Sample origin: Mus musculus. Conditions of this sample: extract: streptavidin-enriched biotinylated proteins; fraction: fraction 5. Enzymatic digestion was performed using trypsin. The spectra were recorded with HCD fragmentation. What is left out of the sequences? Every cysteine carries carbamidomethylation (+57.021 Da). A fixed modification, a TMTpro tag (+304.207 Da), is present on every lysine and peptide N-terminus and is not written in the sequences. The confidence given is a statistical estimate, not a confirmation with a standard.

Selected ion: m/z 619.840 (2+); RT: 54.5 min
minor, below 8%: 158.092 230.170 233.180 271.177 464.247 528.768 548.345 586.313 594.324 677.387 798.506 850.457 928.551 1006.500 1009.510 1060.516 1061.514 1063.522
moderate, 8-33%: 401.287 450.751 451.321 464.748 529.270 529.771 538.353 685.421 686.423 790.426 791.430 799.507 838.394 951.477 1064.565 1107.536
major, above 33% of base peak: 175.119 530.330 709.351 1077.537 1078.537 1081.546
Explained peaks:
mz,ion
175.119,y_1 +R
401.287,y_3 +LL
530.330,y_4 +E
594.324,b_3 +SAM
709.351,b_4 +D
838.394,b_5 +E
951.477,b_6 +L
1064.565,b_7 +L
158.092,y_1-NH3
271.177,y_2-NH3
ID: SAMDELLR (prob. 98%)
Modified residues: only the fixed ones
Molecular formula: C46[13C]7H92N12[15N]2O17S
Calculated mass: 1237.6661 Da
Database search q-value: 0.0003
Protein match: Malonyl-CoA decarboxylase, mitochondrial (Mlycd, Q99J39)
Residues: 37-44
Species: Mus musculus
Neutral mass: 1237.665 Da